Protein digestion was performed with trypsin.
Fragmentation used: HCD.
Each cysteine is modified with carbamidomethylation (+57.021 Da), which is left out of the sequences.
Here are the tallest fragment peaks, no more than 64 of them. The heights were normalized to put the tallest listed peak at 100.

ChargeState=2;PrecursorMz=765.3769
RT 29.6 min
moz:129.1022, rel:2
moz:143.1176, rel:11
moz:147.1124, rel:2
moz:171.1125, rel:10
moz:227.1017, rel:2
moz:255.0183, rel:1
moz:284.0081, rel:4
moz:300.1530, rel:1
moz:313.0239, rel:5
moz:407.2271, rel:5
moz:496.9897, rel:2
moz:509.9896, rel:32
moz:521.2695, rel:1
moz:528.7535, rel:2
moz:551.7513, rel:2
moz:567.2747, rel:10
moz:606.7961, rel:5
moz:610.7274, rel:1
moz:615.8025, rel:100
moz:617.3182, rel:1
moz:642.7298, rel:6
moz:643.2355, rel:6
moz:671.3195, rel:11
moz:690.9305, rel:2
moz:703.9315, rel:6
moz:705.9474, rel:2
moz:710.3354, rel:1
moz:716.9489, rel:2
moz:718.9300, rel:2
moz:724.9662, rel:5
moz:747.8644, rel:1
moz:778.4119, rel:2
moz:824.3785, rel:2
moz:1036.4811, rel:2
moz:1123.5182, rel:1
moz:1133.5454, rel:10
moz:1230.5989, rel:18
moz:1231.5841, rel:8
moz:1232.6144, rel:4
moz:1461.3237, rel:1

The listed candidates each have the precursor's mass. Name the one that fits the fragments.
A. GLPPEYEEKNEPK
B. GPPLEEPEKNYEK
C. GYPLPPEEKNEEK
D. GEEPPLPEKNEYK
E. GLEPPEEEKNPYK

Answer: E
Matches among the b and y ions: 3 for A, 2 for B, 1 for C, 1 for D and 12 for E.

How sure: 0.99
Labelled peaks: {"y(1)-H2O": 129.1022, "a(2)": 143.1176, "y(1)": 147.1124, "b(2)": 171.1125, "int EP": 227.1017, "b(3)": 300.1530, "y(3)": 407.2271, "y(4)": 521.2695, "y(9) 2+": 567.2747, "y(10)-H2O 2+": 606.7961, "y(10) 2+": 615.8025, "y(11)-H2O 2+": 671.3195, "int PPEEEK": 710.3354, "y(6)": 778.4119, "y(8)": 1036.4811, "b(10)": 1123.5182, "y(9)": 1133.5454, "y(10)": 1230.5989}